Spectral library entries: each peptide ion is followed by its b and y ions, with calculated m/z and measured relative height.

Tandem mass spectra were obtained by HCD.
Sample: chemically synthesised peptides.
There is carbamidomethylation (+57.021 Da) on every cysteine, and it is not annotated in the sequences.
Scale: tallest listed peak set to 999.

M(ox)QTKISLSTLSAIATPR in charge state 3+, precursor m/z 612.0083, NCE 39
```
pic 175.119 intensité 299 <y1>
pic 272.172 intensité 202 <y2>
pic 276.101 intensité 186 <b2>
pic 353.184 intensité 65 <b6(2+)>
pic 358.208 intensité 22 <y7(2+)>
pic 373.219 intensité 188 <y3>
pic 377.149 intensité 92 <b3>
pic 409.726 intensité 14 <b7(2+)>
pic 444.257 intensité 628 <y4>
pic 453.242 intensité 20 <b8(2+)>
pic 503.766 intensité 19 <b9(2+)>
pic 505.244 intensité 39 <b4>
pic 557.341 intensité 571 <y5>
pic 618.328 intensité 104 <b5>
pic 628.378 intensité 461 <y6>
pic 705.360 intensité 112 <b6>
pic 715.410 intensité 999 <y7>
pic 818.444 intensité 87 <b7>
pic 828.494 intensité 145 <y8>
pic 830.453 intensité 49 <b16(2+)>
pic 905.476 intensité 60 <b8>
pic 929.541 intensité 57 <y9>
pic 1006.524 intensité 59 <b9>
pic 1016.573 intensité 42 <y10>
```

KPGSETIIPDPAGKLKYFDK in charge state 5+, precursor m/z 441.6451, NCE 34
```
pic 147.113 intensité 361 <y1>
pic 226.155 intensité 94 <b2>
pic 262.140 intensité 142 <y2>
pic 283.176 intensité 20 <b3>
pic 300.653 intensité 14 <b6(2+)>
pic 350.687 intensité 20 <y5(2+)>
pic 357.206 intensité 11 <y9(3+)>
pic 370.208 intensité 26 <b4>
pic 389.557 intensité 136 <y10(3+)>
pic 407.229 intensité 17 <y6(2+)>
pic 409.208 intensité 98 <y3>
pic 460.250 intensité 268 <y12(3+)>
pic 462.263 intensité 18 <b9(2+)>
pic 471.276 intensité 19 <y7(2+)>
pic 499.251 intensité 122 <b5>
pic 499.787 intensité 118 <y8(2+)>
pic 535.306 intensité 173 <y9(2+)>
pic 568.303 intensité 21 <b11(2+)>
pic 569.322 intensité 21 <y15(3+)>
pic 572.271 intensité 155 <y4>
pic 583.832 intensité 999 <y10(2+)>
pic 600.299 intensité 401 <b6>
pic 641.346 intensité 162 <y11(2+)>
pic 641.347 intensité 162 <y17(3+)>
pic 689.872 intensité 114 <y12(2+)>
pic 696.380 intensité 58 <b14(2+)>
pic 700.366 intensité 109 <y5>
pic 713.383 intensité 427 <b7>
pic 746.414 intensité 21 <y13(2+)>
pic 813.451 intensité 113 <y6>
pic 923.520 intensité 25 <b9>
pic 941.545 intensité 24 <y7>
pic 998.567 intensité 71 <y8>
pic 1069.604 intensité 72 <y9>
pic 1166.657 intensité 29 <y10>
```

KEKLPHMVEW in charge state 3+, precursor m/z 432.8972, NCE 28
```
pic 205.097 intensité 624 <y1>
pic 258.145 intensité 39 <b2>
pic 334.140 intensité 18 <y2>
pic 367.221 intensité 114 <b6(2+)>
pic 432.742 intensité 391 <b7(2+)>
pic 482.276 intensité 430 <b8(2+)>
pic 499.324 intensité 73 <b4>
pic 546.797 intensité 999 <b9(2+)>
pic 733.436 intensité 75 <b6>
pic 864.476 intensité 36 <b7>
```

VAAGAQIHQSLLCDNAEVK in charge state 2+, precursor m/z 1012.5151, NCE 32
```
pic 147.113 intensité 519 <y1>
pic 246.181 intensité 865 <y2>
pic 560.304 intensité 441 <y5>
pic 707.343 intensité 660 <y12(2+)>
pic 748.410 intensité 364 <b8>
pic 825.407 intensité 355 <b16(2+)>
pic 835.361 intensité 659 <y7>
pic 927.462 intensité 716 <y17(2+)>
pic 948.445 intensité 478 <y8>
pic 962.981 intensité 417 <y18(2+)>
pic 963.501 intensité 381 <b10>
pic 1061.530 intensité 343 <y9>
pic 1148.562 intensité 412 <y10>
pic 1189.669 intensité 540 <b12>
pic 1276.620 intensité 484 <y11>
pic 1413.679 intensité 999 <y12>
pic 1526.763 intensité 410 <y13>
pic 1778.849 intensité 407 <b17>
```

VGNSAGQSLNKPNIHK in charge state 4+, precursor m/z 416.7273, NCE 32
```
pic 147.113 intensité 206 <y1>
pic 157.097 intensité 118 <b2>
pic 271.140 intensité 155 <b3>
pic 284.168 intensité 338 <y7(3+)>
pic 284.172 intensité 338 <y2>
pic 304.679 intensité 37 <y5(2+)>
pic 350.873 intensité 9 <y9(3+)>
pic 358.172 intensité 385 <b4>
pic 368.727 intensité 59 <y6(2+)>
pic 397.256 intensité 62 <y3>
pic 425.748 intensité 328 <y7(2+)>
pic 429.209 intensité 130 <b5>
pic 482.290 intensité 174 <y8(2+)>
pic 486.231 intensité 52 <b6>
pic 511.299 intensité 55 <y4>
pic 525.806 intensité 510 <y9(2+)>
pic 589.836 intensité 25 <y10(2+)>
pic 608.352 intensité 999 <y5>
pic 614.289 intensité 18 <b7>
pic 618.346 intensité 150 <y11(2+)>
pic 653.865 intensité 38 <y12(2+)>
pic 697.381 intensité 41 <y13(2+)>
pic 736.446 intensité 155 <y6>
pic 850.489 intensité 221 <y7>
pic 963.573 intensité 38 <y8>
pic 1050.605 intensité 43 <y9>
```

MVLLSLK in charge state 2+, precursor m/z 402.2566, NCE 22
```
pic 147.113 intensité 16 <y1>
pic 231.116 intensité 360 <b2>
pic 260.197 intensité 12 <y2>
pic 287.202 intensité 12 <y5(2+)>
pic 336.736 intensité 11 <y6(2+)>
pic 344.200 intensité 42 <b3>
pic 347.229 intensité 60 <y3>
pic 457.284 intensité 5 <b4>
pic 460.313 intensité 119 <y4>
pic 544.316 intensité 6 <b5>
pic 573.397 intensité 999 <y5>
pic 672.465 intensité 329 <y6>
```

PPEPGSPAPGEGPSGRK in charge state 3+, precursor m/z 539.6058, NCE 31
```
pic 147.113 intensité 79 <y1>
pic 195.113 intensité 18 <b2>
pic 272.664 intensité 102 <y5(2+)>
pic 301.174 intensité 213 <y6(2+)>
pic 324.155 intensité 90 <b3>
pic 360.235 intensité 19 <y3>
pic 365.696 intensité 53 <y7(2+)>
pic 394.206 intensité 36 <y8(2+)>
pic 442.733 intensité 999 <y9(2+)>
pic 447.267 intensité 33 <y4>
pic 478.230 intensité 46 <b5>
pic 526.778 intensité 74 <y11(2+)>
pic 544.320 intensité 205 <y5>
pic 565.262 intensité 273 <b6>
pic 601.342 intensité 290 <y6>
pic 647.331 intensité 256 <y14(2+)>
pic 730.384 intensité 80 <y7>
pic 733.352 intensité 692 <b8>
pic 735.852 intensité 25 <b16(2+)>
pic 760.379 intensité 79 <y16(2+)>
pic 787.406 intensité 201 <y8>
pic 884.458 intensité 248 <y9>
pic 887.426 intensité 51 <b10>
pic 1016.468 intensité 49 <b11>
pic 1073.490 intensité 18 <b12>
```

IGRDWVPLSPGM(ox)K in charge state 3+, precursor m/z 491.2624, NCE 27
```
pic 147.113 intensité 34 <y1>
pic 171.113 intensité 7 <b2>
pic 224.615 intensité 44 <y4(2+)>
pic 268.131 intensité 32 <y5(2+)>
pic 294.148 intensité 26 <y2>
pic 314.664 intensité 66 <b5(2+)>
pic 327.214 intensité 23 <b3>
pic 351.170 intensité 34 <y3>
pic 364.198 intensité 148 <b6(2+)>
pic 373.199 intensité 961 <y7(2+)>
pic 412.724 intensité 142 <b7(2+)>
pic 442.241 intensité 54 <b4>
pic 448.222 intensité 372 <y4>
pic 469.266 intensité 9 <b8(2+)>
pic 512.782 intensité 14 <b9(2+)>
pic 535.254 intensité 453 <y5>
pic 628.320 intensité 344 <b5>
pic 648.339 intensité 178 <y6>
pic 679.848 intensité 40 <y12(2+)>
pic 727.389 intensité 999 <b6>
pic 745.391 intensité 995 <y7>
pic 937.525 intensité 22 <b8>
```